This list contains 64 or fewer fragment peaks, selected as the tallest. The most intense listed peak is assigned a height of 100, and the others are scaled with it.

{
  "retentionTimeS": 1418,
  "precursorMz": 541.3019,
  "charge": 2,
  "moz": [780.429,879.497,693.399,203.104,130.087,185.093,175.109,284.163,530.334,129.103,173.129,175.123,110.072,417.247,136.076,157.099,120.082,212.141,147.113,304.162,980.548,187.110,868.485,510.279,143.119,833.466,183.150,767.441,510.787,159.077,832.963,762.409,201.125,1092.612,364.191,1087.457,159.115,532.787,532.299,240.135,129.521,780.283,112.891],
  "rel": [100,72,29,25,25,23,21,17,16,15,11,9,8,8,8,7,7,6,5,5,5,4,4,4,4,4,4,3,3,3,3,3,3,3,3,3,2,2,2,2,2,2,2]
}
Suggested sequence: TTVSYLIER (99%)
Molecular formula: C48H80N12O16
Mass error: +7.1 ppm
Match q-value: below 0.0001
Stretches of unproven order: none
What each peak is: 780.429 is y6 | 879.497 is y7 | 693.399 is y5 | 203.104 is b2 | 185.093 is b2-H2O | 175.109 is a2 | 284.163 is b3-H2O | 530.334 is y4 | 173.129 is internal-TV-CO | 175.123 is y1 | 417.247 is y3 | 136.076 is imm Y | 304.162 is y2 | 980.548 is y8 | 187.110 is internal-VS | 762.409 is y6-H2O | 201.125 is internal-TV | 364.191 is internal-SYL | 159.115 is internal-VS-CO | 532.787 is p-NH3^2+ | 532.299 is p-H2O^2+

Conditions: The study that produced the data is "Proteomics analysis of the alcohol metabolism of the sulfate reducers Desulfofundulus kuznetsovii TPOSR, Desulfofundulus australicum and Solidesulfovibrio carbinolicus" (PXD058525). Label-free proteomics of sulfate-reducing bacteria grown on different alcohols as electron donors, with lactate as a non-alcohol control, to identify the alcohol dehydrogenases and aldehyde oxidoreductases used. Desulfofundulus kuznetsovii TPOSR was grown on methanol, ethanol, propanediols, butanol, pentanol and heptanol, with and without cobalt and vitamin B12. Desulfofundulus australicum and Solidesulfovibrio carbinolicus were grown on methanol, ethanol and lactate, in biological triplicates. Conditions of this sample: material: cells; genotype: wild type; treatment: electron donor: ethanol; dose: 20 mM; medium: sulfate basal medium with cobalt and vitamin B12; time: mid-exponential phase. Proteolytic enzyme: trypsin. Spectra were recorded on Orbitrap Exploris 480 using HCD fragmentation.